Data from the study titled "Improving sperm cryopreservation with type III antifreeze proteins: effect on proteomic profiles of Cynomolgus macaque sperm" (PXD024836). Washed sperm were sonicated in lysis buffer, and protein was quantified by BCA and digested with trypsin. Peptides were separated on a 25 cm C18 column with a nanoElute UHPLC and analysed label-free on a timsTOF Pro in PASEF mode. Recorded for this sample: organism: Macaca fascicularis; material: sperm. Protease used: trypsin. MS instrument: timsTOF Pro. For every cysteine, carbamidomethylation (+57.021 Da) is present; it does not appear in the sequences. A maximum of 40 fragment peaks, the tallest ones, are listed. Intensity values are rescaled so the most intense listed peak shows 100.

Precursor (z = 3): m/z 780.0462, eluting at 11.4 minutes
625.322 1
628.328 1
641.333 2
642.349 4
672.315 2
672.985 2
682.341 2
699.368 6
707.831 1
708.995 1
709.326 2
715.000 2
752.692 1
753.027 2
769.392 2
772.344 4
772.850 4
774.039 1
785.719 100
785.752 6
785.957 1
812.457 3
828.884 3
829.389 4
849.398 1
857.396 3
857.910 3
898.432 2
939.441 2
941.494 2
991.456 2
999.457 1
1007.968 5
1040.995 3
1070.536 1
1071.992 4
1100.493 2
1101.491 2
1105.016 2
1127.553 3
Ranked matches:
1) VLQ(-nh3)HYQESDKGEELGPGNVQK	unlikely, 15%
2) VLQHYQ(-nh3)ESDKGEELGPGNVQK	unlikely, 10%
3) VLQHYQESDKGEELGPGNVQ(-nh3)K	unlikely, 5%
Positional isomers that this scan does not fully resolve.
Neutral mass: 2337.117 Da
Peaks accounted for (best match): 699.37 (y7+) | 1007.97 (y18++) | 642.35 (y6+) | 812.46 (y8+) | 1127.55 (y11+) | 857.91 (y16++) | 672.32 (y18+++) | 939.44 (y17++) | 709.33 (y19+++) | 941.49 (y9+) | 682.34 (y7-NH3+) | 628.33 (y12++) | 774.04 (prec-H2O+++) | 849.40 (y16-NH3++) | 625.32 (y6-NH3+) | 1070.54 (y10+) | 999.46 (y18-NH3++)